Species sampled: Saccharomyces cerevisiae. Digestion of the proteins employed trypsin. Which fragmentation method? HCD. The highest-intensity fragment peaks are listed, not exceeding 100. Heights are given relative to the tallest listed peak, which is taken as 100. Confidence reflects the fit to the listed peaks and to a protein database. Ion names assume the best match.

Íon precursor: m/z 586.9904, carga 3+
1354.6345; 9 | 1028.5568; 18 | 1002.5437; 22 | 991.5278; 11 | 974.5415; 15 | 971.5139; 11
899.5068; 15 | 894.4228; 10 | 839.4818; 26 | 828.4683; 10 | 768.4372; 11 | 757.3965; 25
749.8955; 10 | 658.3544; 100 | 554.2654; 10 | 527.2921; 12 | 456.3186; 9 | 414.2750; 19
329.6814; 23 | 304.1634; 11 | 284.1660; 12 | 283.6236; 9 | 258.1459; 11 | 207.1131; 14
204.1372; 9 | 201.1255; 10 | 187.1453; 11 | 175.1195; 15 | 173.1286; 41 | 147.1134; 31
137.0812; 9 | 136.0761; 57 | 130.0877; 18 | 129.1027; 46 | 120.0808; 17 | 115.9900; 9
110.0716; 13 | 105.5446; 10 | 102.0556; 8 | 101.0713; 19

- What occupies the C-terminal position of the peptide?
  R = arginine.

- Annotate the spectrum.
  {"y1 +R": 175.12, "y2 +E": 304.16, "y5 +PKE": 658.35, "y5^2": 329.68, "y8 +AYV": 991.53, "b4": 527.29, "b6 +IQ": 768.44, "b7 +A": 839.48, "b8 +Y": 1002.54, "a8": 974.54, "Imm-Q": 101.07, "Imm-E": 102.06, "Imm-Y": 136.08, "Imm-Y iso1": 137.08}

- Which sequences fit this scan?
  * IREQIQAYVPKEER [very strong, 99%]

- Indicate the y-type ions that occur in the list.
  y1, y2, y5 and y8.

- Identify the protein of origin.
  Protein SCO2, mitochondrial (SCO2, P38072), residues 275 to 288.